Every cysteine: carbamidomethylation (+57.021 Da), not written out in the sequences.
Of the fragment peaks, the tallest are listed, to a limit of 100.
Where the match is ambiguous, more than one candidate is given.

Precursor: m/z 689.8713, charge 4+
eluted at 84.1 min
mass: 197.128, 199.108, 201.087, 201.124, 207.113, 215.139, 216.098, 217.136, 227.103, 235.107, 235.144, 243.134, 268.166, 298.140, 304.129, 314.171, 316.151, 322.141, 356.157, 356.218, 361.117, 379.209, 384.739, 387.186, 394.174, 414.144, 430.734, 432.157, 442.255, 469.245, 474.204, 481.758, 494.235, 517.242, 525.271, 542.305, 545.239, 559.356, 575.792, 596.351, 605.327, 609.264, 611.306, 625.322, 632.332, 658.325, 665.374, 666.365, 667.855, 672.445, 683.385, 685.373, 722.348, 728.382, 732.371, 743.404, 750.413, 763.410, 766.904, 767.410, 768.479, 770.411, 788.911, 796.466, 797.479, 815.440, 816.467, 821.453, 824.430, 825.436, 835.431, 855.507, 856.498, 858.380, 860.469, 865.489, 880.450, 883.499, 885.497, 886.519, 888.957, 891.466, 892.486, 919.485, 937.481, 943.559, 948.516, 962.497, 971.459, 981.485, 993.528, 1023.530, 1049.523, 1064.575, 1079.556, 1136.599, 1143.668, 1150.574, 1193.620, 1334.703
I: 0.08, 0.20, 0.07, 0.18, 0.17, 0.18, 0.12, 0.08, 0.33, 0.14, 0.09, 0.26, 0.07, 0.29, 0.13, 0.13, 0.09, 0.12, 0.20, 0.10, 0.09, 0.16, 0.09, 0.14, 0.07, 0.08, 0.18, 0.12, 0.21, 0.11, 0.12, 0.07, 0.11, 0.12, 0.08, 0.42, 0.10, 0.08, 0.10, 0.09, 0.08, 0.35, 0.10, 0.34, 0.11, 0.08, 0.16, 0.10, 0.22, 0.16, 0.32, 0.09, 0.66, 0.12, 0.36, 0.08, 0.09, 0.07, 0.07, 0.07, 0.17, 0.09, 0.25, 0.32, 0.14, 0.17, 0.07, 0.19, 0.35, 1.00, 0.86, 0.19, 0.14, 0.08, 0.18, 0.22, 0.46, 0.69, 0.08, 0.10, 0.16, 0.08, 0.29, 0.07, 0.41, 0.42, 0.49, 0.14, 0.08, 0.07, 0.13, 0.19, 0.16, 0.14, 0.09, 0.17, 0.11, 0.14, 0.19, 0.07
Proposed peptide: LGRPTASLSPEALEALTSHPWPGNVR, toss-up or IGRPTASLSPEALEALTSHPWPGNVR, toss-up
Leucine and isoleucine cannot be told apart here.
Annotated peaks (best match): 825.436 (y(7)); 883.499 (b(9)); 880.450 (y(16)-NH3^2); 542.305 (y(5)); 937.481 (y(17)^2); 732.371 (y(13)^2); 824.430 (y(15)^2); 625.322 (y(17)^3); 796.466 (b(8)); 683.385 (b(7)); 298.140 (internal-PEA); 788.911 (y(14)^2); 667.855 (y(12)^2); 865.489 (b(9)-H2O); 442.255 (b(9)^2); 855.507 (a(9)); 815.440 (y(15)-H2O^2); 665.374 (b(7)-H2O); 888.957 (y(16)^2); 1049.523 (y(9)); 962.497 (y(8)); 1150.574 (y(10)); 314.171 (internal-EAL); 728.382 (y(6)); 632.332 (y(11)^2); 666.365 (b(7)-NH3); 575.792 (y(10)^2); 611.306 (internal-PEALEA); 596.351 (b(6)); 685.373 (parent-H2O^4); 525.271 (y(9)^2); 919.485 (parent^3); 481.758 (y(8)^2); 1334.703 (y(12))

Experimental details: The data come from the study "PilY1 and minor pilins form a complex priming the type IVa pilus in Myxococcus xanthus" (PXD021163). Organism of origin: Myxococcus xanthus DK 1622. Conditions of this sample: strain: DK1622 derivative. Proteins were cut into peptides with trypsin. Which instrument? Q Exactive.